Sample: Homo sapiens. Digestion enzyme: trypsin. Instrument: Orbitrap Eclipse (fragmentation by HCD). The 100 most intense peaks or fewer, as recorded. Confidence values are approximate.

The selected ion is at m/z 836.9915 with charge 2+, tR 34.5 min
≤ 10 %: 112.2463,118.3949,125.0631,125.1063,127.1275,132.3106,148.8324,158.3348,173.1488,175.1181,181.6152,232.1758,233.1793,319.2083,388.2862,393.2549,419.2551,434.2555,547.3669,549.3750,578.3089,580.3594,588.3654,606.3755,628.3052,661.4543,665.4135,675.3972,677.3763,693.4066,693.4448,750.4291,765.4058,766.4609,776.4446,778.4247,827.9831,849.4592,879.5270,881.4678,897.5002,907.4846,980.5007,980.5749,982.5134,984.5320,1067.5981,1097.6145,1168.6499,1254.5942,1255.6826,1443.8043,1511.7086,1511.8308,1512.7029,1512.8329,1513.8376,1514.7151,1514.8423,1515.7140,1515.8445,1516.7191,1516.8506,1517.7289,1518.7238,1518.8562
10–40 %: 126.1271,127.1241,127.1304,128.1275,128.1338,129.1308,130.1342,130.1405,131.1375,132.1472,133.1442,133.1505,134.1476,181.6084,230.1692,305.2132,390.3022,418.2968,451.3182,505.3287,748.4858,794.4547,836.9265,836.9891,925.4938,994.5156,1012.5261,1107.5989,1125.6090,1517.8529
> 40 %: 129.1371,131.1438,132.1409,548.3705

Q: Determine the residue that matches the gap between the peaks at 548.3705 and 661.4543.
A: Delta = 113.0838; match: leucine or isoleucine (L/I) (residue mass 113.0841).

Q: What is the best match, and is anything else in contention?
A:
1. [TMTpro]-LSTSTMSLPK[TMTpro] 99%

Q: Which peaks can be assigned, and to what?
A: reporter ion at 126.1271 | reporter ion at 127.1241 | reporter ion at 127.1275 | reporter ion at 127.1304 | reporter ion at 128.1275 | reporter ion at 128.1338 | reporter ion at 129.1308 | reporter ion at 129.1371 | reporter ion at 130.1342 | reporter ion at 130.1405 | reporter ion at 131.1375 | reporter ion at 131.1438 | reporter ion at 132.1409 | reporter ion at 132.1472 | reporter ion at 133.1442 | reporter ion at 133.1505 | reporter ion at 134.1476 | intact tag at 305.2132 | a1 at 390.3022 | b1 at 418.2968 | y1 at 451.3182 | b2 at 505.3287 | y2 at 548.3705 | y2 isotope at 549.3750 | b3-H2O at 588.3654 | b3 at 606.3755 | y3 at 661.4543 | a4 at 665.4135 | b4-H2O at 675.3972 | b4 at 693.4066 | y4 at 748.4858 | a5 at 766.4609 | b5-H2O at 776.4446 | b5 at 794.4547 | precursor-H2O++ at 827.9831 | precursor++ at 836.9891 | y5 at 879.5270 | a6 at 897.5002 | b6-H2O at 907.4846 | b6 at 925.4938 | y6 at 980.5749 | a7 at 984.5320 | b7-H2O at 994.5156 | b7 at 1012.5261 | y7 at 1067.5981 | a8 at 1097.6145 | b8-H2O at 1107.5989 | b8 at 1125.6090 | y8 at 1168.6499 | y9 at 1255.6826

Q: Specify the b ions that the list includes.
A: b1, b2, b3, b4, b5, b6, b7 and b8.

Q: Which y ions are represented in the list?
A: y1, y2, y3, y4, y5, y6, y7, y8 and y9.